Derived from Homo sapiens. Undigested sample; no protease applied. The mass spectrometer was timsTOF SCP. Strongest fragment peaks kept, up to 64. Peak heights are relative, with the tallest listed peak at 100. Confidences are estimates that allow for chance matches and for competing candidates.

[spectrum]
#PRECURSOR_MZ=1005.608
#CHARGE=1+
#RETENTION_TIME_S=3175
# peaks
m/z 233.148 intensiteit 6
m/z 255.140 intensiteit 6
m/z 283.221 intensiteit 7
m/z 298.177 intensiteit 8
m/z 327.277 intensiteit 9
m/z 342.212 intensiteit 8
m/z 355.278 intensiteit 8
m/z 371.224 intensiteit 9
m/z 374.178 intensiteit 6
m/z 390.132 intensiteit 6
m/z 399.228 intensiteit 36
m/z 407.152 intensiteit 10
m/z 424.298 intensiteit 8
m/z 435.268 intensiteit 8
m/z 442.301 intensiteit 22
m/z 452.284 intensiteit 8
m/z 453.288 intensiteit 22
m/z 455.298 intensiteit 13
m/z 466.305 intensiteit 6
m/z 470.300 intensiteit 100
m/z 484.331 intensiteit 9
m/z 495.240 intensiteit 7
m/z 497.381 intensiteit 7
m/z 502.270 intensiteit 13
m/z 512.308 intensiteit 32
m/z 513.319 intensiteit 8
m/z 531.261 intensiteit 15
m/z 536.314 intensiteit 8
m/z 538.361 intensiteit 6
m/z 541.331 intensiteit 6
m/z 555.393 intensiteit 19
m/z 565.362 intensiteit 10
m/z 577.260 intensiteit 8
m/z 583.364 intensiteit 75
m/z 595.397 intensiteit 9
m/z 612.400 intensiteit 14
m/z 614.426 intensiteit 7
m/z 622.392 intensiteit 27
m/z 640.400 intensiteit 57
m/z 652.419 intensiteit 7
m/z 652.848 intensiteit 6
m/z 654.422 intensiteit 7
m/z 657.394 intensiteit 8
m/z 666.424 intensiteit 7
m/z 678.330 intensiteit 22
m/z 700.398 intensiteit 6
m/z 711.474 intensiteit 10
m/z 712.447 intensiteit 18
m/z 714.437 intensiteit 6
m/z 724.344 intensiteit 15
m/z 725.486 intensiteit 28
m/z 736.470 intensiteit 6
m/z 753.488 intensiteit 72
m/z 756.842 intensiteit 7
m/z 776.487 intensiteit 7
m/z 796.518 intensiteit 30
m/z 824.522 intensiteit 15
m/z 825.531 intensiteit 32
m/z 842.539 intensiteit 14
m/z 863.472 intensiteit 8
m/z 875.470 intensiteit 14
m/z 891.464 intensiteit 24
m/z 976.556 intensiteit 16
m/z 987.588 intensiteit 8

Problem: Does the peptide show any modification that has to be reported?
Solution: None to report.

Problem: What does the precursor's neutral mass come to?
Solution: Applying (m/z − 1.00728) × 1 yields 1004.601 Da.

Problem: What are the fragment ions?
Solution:
327.277 → a3
355.278 → b3
399.228 → int. LDIG
442.301 → a4
452.284 → b4-H2O
453.288 → b4-NH3
470.300 → b4
536.314 → y5
555.393 → a5
565.362 → b5-H2O
583.364 → b5
612.400 → a6
622.392 → b6-H2O
640.400 → b6
725.486 → a7
736.470 → b7-NH3
753.488 → b7
824.522 → b8
987.588 → parent-H2O

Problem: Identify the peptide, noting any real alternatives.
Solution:
#1 KILDIGLAY, 95%

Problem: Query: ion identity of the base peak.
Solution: The peak at m/z 470.300 is b4: the first 4 residues (KILD), charge 1+.

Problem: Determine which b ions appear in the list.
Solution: b3, b4, b5, b6, b7 and b8.

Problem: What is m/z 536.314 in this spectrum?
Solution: For m/z 536.314, the assignment is y5: the last 5 residues (IGLAY), charge 1+.